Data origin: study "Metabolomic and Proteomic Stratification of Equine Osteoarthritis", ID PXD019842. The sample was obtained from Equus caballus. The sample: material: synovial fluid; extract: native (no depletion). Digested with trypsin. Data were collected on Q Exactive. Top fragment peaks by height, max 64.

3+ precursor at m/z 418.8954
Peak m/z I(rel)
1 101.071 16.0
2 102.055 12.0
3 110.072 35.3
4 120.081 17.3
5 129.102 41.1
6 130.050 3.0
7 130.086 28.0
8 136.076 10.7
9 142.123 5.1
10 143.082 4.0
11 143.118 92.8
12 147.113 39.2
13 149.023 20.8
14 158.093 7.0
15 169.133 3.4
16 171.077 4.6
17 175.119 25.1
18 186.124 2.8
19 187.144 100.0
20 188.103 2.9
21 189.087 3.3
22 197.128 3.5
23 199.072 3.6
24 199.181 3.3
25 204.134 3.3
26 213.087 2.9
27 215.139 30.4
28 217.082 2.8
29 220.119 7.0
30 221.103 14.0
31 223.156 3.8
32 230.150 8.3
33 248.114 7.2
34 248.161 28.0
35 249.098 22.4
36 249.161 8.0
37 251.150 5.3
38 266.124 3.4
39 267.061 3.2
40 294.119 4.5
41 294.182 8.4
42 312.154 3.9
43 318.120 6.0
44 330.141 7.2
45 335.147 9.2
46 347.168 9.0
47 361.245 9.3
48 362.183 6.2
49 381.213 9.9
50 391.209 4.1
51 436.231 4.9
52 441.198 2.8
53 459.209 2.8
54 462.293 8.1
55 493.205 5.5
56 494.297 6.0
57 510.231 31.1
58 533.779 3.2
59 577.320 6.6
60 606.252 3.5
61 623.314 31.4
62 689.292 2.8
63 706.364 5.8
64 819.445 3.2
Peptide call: (cam)-LQHLEDTLTK (confidence 0.55); alternatively LQH(cam)LEDTLTK (confidence 0.20)
Precursor neutral mass: 1253.664 Da
Assigned peaks, taking the likeliest candidate:
| m/z | ion |
|---|---|
| 101.071 | imm Q |
| 102.055 | imm E |
| 110.072 | imm H |
| 129.102 | y1-18 |
| 130.086 | y1-17 |
| 143.118 | a1 |
| 147.113 | y1 |
| 230.150 | y2-18 |
| 248.161 | y2 |
| 361.245 | y3 |
| 436.231 | b3 |
| 459.209 | int. LEDT |
| 462.293 | y4 |
| 533.779 | y9-18^2 |
| 577.320 | y5 |
| 706.364 | y6 |
| 819.445 | y7 |